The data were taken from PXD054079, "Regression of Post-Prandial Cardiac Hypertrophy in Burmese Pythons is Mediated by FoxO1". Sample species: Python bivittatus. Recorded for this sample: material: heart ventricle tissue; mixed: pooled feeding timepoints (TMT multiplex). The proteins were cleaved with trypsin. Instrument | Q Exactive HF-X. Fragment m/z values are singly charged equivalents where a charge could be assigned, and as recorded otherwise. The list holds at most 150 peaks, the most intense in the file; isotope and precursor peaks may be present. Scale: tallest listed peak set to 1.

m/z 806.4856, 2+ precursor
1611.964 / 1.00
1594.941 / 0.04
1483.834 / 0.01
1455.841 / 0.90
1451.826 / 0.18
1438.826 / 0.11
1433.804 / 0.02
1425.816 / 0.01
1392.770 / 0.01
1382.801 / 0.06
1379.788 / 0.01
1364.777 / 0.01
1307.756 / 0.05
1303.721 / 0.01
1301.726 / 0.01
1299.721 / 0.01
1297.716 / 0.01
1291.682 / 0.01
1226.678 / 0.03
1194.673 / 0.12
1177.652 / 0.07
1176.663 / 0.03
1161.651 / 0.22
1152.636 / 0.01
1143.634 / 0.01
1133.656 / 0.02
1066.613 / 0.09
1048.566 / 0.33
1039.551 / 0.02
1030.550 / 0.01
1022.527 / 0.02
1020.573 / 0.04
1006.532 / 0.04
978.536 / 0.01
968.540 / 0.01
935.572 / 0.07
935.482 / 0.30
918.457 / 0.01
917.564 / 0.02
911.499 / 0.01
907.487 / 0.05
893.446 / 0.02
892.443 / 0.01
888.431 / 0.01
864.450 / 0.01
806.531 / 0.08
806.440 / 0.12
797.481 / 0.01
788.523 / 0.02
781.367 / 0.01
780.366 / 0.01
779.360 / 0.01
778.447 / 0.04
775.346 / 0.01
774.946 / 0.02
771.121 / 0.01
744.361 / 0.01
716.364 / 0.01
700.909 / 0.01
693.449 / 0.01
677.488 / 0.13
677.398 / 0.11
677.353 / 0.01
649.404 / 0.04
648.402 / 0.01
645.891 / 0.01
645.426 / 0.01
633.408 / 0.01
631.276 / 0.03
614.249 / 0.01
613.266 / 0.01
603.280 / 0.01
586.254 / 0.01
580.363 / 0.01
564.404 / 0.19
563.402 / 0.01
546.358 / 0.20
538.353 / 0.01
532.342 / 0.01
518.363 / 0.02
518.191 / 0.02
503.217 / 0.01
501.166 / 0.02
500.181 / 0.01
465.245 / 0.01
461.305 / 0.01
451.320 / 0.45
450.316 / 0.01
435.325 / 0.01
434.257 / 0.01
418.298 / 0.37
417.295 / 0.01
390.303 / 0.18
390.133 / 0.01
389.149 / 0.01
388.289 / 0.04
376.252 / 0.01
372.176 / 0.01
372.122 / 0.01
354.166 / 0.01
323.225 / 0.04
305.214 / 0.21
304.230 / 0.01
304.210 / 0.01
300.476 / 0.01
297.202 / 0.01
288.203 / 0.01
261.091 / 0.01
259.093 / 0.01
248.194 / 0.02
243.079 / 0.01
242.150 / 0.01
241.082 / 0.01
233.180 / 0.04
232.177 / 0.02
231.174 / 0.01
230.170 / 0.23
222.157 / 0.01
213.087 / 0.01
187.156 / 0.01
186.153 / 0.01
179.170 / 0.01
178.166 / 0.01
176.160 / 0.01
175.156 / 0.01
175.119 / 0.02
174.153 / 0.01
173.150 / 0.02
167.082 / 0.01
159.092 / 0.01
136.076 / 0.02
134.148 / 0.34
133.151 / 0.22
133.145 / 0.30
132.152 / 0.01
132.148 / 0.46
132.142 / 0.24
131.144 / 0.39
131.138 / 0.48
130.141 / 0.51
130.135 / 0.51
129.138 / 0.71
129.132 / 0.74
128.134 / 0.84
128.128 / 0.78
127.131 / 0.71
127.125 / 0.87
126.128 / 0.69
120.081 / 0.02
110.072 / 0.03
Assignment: (tmtpro)-IQMEELIK(tmtpro) (99%)
Mods: a TMTpro tag on the N-terminus and a TMTpro tag on K8
Elemental formula: C60[13C]14H128N12[15N]4O20S
Precursor error: +0.2 ppm
Bonds covered: 6 of 7
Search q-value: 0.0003
Assigned peaks: 451.32 (y_1), 564.40 (y_2), 677.49 (y_3), 935.57 (y_5), 1066.61 (y_6), 1194.67 (y_7), 418.30 (b_1), 546.36 (b_2), 677.40 (b_3), 935.48 (b_5), 1048.57 (b_6), 1161.65 (b_7), 788.52 (y_4-H2O), 917.56 (y_5-H2O), 1176.66 (y_7-H2O), 1177.65 (y_7-NH3), 918.46 (b_5-NH3), 1030.55 (b_6-H2O), 1143.63 (b_7-H2O), 390.30 (a_1), 518.36 (a_2), 649.40 (a_3), 907.49 (a_5), 1020.57 (a_6), 1133.66 (a_7), 797.48 (parent-H2O²⁺), 1611.96 (parent), 241.08 (internal EE-H2O), 243.08 (internal ME-H2O), 259.09 (internal EE), 261.09 (internal ME), 354.17 (internal EEL-H2O), 372.12 (internal MEE-H2O), 372.18 (internal EEL), 389.15 (internal QME), 390.13 (internal MEE), 503.22 (internal MEEL), 518.19 (internal QMEE), 305.21 (intact tag), 126.13 (tag reporter), 127.13 (tag reporter), 127.13 (tag reporter), 128.13 (tag reporter), 128.13 (tag reporter), 129.13 (tag reporter), 129.14 (tag reporter), 130.14 (tag reporter), 130.14 (tag reporter), 131.14 (tag reporter), 131.14 (tag reporter), 132.14 (tag reporter), 132.15 (tag reporter), 132.15 (tag reporter), 133.15 (tag reporter), 133.15 (tag reporter), 134.15 (tag reporter)